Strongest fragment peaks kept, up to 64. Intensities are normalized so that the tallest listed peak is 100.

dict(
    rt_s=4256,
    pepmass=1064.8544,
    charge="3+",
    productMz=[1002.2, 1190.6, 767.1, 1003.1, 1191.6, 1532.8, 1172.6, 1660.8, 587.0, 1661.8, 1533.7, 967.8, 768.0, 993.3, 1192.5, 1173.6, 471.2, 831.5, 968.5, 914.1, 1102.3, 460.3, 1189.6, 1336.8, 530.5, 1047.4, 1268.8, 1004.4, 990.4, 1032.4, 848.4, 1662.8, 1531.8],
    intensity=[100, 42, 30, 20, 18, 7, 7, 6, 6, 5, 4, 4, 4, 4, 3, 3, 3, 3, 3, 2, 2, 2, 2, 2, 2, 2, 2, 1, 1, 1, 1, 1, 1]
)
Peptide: [TMTpro]-GQDQDAASIPPFEPPGPGSYENLSTGTR (confidence 60%)
Observed mass: 3191.541 Da
Annotation: y15+ (1532.8), y15++ (767.1), y19++ (1002.2), y21++ (1102.3), b5+ (848.4), b6++ (460.3), b7+ (990.4), b9+ (1190.6), b12+ (1531.8), b13+ (1660.8), b23++ (1336.8), b9-H2O+ (1172.6), b9+ isotope (1191.6), y15+ isotope (1533.7)

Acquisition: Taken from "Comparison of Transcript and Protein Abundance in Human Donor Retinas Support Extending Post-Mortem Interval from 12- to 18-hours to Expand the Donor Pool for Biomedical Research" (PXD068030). Sample: Homo sapiens. Sample details: material: retina (macular punch inferior to fovea); mixed in multiplex: post-mortem interval 12 h and 18 h, 7 donors; fraction: high pH fraction 20% acetonitrile. Digested with trypsin. Fragmentation by CID; spectra measured on Orbitrap Eclipse. Fragment masses are of low resolution, good to about 0.5 m/z.